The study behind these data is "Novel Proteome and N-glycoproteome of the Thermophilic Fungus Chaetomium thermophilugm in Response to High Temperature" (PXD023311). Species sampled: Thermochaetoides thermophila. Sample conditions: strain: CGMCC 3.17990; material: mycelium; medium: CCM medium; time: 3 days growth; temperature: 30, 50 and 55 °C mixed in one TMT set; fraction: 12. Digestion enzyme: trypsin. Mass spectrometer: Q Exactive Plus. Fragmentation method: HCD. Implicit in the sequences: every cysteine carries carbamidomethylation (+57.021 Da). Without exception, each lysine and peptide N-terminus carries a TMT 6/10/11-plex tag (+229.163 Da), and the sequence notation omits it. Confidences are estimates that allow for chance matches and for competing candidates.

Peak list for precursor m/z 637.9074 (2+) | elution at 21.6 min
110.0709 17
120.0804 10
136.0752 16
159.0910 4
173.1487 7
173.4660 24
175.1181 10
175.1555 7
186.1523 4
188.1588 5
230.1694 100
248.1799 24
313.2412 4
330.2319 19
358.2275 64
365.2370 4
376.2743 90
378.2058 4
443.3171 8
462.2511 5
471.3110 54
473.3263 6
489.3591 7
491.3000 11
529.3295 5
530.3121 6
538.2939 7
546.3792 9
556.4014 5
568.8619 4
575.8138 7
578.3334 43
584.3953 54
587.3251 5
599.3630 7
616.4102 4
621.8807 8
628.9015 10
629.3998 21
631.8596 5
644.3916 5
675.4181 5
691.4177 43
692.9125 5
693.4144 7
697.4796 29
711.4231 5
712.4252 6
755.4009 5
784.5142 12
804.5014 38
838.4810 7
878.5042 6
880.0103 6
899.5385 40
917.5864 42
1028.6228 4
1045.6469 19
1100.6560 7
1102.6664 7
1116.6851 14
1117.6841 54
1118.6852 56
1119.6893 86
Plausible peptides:
#1 QLLLSDK [near certain, 99%]
Mods: only the fixed ones; Elemental formula: C52[13C]8H105N11[15N]2O16; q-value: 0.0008; Source protein: Putative pre-mRNA splicing factor (CTHT_0071250, G0SFL3); Location: 2235-2241; Species: Chaetomium thermophilum; Measured neutral mass: 1273.800 Da; Residues the ladder does not order: none
Peak annotations:
110.0709 17 ?
120.0804 10 ?
136.0752 16 ?
159.0910 4 ?
173.1487 7 ?
173.4660 24 ?
175.1181 10 ?
175.1555 7 ?
186.1523 4 ?
188.1588 5 ?
230.1694 100 intact tag
248.1799 24 ?
313.2412 4 ?
330.2319 19 a1
358.2275 64 b1
365.2370 4 ?
376.2743 90 y1
378.2058 4 ?
443.3171 8 a2
462.2511 5 ?
471.3110 54 b2
473.3263 6 ?
489.3591 7 ?
491.3000 11 y2
529.3295 5 ?
530.3121 6 ?
538.2939 7 ?
546.3792 9 ?
556.4014 5 a3
568.8619 4 ?
575.8138 7 ?
578.3334 43 y3
584.3953 54 b3
587.3251 5 ?
599.3630 7 ?
616.4102 4 ?
621.8807 8 ?
628.9015 10 p-H2O²⁺
629.3998 21 ?
631.8596 5 ?
644.3916 5 ?
675.4181 5 ?
691.4177 43 y4
692.9125 5 ?
693.4144 7 ?
697.4796 29 b4
711.4231 5 ?
712.4252 6 ?
755.4009 5 ?
784.5142 12 b5
804.5014 38 y5
838.4810 7 ?
878.5042 6 ?
880.0103 6 ?
899.5385 40 b6
917.5864 42 y6
1028.6228 4 ?
1045.6469 19 ?
1100.6560 7 ?
1102.6664 7 ?
1116.6851 14 ?
1117.6841 54 ?
1118.6852 56 ?
1119.6893 86 ?